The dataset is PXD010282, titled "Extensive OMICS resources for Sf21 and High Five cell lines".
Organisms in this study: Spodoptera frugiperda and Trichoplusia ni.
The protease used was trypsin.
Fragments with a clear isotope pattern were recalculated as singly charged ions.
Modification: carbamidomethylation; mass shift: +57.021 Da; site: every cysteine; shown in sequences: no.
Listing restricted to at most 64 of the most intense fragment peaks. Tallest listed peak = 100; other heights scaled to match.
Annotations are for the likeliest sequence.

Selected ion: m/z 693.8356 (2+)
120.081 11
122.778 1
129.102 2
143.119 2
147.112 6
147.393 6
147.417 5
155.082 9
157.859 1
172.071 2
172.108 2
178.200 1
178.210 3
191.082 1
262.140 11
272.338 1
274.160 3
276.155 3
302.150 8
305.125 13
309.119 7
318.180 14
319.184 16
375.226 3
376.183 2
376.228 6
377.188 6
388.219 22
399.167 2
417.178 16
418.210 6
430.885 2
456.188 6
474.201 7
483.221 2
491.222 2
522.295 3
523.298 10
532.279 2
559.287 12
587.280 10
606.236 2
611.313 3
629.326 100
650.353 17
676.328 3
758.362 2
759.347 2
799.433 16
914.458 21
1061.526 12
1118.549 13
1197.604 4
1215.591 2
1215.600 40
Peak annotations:
| m/z | ion |
|---|---|
| 147.11 | y1 |
| 388.22 | y4 |
| 629.33 | y7 |
| 799.43 | y9 |
| 914.46 | y10 |
| 1061.53 | y11 |
| 1118.55 | y12 |
| 1215.60 | y13 |
| 172.07 | b2 |
| 129.10 | y1-H2O |
| 611.31 | y7-H2O |
| 309.12 | b4-NH3 |
| 456.19 | b5-NH3 |
| 155.08 | internal PG |
| 302.15 | internal PGF |
| 417.18 | internal PGFD |
| 474.20 | internal PGFDG |
| 483.22 | internal PGSP[+15.9949]GA |
| 587.28 | internal PGFDGI |
| 120.08 | imm. F |
Match: GNPGFDGIPGSP[+15.9949]GAK, leaning
Measured neutral mass: 1385.657 Da